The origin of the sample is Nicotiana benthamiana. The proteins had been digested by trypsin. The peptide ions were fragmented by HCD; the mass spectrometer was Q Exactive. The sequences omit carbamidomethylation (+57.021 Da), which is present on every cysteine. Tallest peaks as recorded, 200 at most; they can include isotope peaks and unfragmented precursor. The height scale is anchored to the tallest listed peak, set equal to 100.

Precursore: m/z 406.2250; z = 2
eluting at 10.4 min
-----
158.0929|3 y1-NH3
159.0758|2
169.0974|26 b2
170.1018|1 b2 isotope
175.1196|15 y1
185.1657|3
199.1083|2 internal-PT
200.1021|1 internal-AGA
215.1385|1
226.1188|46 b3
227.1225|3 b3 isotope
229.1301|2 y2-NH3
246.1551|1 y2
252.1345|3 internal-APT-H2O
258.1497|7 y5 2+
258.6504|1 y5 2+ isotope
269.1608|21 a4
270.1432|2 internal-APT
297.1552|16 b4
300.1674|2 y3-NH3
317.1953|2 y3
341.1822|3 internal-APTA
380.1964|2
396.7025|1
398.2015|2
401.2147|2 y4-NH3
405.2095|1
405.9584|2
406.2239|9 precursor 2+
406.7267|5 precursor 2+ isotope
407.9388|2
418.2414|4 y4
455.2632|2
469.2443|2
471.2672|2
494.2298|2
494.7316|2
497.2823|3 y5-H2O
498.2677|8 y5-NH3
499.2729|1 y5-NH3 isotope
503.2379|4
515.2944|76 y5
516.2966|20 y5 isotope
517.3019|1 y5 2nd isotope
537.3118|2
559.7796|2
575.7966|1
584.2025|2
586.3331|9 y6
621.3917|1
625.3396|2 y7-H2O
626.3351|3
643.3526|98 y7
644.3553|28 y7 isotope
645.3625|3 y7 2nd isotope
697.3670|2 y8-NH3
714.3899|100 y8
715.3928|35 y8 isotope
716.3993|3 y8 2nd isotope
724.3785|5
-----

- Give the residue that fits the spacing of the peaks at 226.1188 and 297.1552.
  The spacing comes out at 71.0364. That corresponds to alanine (A), residue mass 71.0371.

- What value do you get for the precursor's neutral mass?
  Taking the proton mass 1.00728 off the m/z and then multiplying by 2 gives 810.435 Da.

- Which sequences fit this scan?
  PAGAPTAAR [confident, 99%]

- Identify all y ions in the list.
  y1, y2, y3, y4, y5, y6, y7 and y8.

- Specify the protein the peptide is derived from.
  40S ribosomal protein S26 (LOC104243709, A0A1U7YDC6, Nicotiana sylvestris), residues 117 to 125.

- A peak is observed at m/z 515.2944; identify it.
  m/z 515.2944: y5, the last 5 residues (PTAAR), charge 1+.